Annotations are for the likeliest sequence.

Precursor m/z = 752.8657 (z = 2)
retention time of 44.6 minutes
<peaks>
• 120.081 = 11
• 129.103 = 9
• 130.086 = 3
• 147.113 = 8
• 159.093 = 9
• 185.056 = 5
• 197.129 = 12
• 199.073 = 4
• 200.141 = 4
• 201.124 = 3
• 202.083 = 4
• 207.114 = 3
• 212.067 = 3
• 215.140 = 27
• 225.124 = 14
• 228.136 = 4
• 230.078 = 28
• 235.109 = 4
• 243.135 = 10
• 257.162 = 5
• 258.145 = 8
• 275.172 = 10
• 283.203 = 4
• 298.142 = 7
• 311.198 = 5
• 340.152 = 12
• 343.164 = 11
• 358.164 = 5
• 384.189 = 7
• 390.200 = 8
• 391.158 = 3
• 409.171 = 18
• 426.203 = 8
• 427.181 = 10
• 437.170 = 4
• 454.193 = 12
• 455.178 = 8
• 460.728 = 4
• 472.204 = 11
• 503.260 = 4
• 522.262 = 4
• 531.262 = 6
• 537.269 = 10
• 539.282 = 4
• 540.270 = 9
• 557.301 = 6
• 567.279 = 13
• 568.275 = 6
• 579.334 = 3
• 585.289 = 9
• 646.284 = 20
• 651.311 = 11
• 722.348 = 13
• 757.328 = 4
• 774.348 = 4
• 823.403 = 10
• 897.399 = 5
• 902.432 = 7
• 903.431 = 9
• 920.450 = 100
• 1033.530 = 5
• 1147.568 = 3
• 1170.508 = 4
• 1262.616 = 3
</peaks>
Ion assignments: {"F immonium": 120.081, "y1-H2O": 129.103, "y1-NH3": 130.086, "y1": 147.113, "internal NL-CO": 200.141, "internal DN-CO": 202.083, "a2": 215.140, "b2-H2O": 225.124, "internal NL": 228.136, "internal DN": 230.078, "b2": 243.135, "y2-H2O": 257.162, "y2-NH3": 258.145, "y2": 275.172, "b3-H2O": 340.152, "internal LDN": 343.164, "b3": 358.164, "internal PTAN": 384.189, "y3": 390.200, "b4-H2O": 454.193, "b4-NH3": 455.178, "y8^2": 460.728, "b4": 472.204, "y4": 537.269, "b5-H2O": 567.279, "b5": 585.289, "internal PTANFD": 646.284, "y5": 651.311, "y6": 722.348, "y7": 823.403, "y8-H2O": 902.432, "y8-NH3": 903.431, "y8": 920.450, "y9": 1033.530, "y10": 1147.568, "y11": 1262.616}
First choice: ELDNLPTANFDQK - 0.99
Chemical formula: C65H101N17O24 | Calculated mass: 1503.7205 Da | Stretches of unproven order: E1-L2

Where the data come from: Enzyme: trypsin. Ion dissociation was performed by HCD.